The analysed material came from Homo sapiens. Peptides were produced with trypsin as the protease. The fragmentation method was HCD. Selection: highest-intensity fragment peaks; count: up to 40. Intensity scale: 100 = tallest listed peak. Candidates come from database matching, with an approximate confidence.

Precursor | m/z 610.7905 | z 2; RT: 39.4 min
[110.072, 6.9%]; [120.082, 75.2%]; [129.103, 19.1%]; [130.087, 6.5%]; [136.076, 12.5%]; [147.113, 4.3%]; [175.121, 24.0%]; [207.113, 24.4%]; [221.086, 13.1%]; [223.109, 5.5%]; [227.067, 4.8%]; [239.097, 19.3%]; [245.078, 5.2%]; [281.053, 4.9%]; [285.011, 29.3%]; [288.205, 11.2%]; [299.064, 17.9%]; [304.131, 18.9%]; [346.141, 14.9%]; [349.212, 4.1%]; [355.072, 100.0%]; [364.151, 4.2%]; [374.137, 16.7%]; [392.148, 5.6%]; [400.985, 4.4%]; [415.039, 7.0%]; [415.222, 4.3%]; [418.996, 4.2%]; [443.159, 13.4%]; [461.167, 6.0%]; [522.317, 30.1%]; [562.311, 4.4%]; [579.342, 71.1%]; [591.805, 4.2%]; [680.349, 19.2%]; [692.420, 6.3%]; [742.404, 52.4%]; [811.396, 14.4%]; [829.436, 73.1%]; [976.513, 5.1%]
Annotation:
175.121 → y1
288.205 → y2
522.317 → y4
579.342 → y5
742.404 → y6
829.436 → y7
415.222 → y7++
976.513 → y8
245.078 → b2
392.148 → b3
562.311 → y5-NH3
227.067 → b2-H2O
374.137 → b3-H2O
461.167 → b4-H2O
364.151 → a3
110.072 → Imm-H
120.082 → Imm-F
136.076 → Imm-Y
Matches: {"[Acetyl]-DSFSYGPHLR": "99%"}
Modifications: acetylation on the N-terminus
Mass error: +3.5 ppm
Protein match: Keratocan (KERA, O60938)
Protein positions: 314-323
Measured neutral mass: 1219.566 Da
Order not shown by the fragments: D1-S2, P7-H8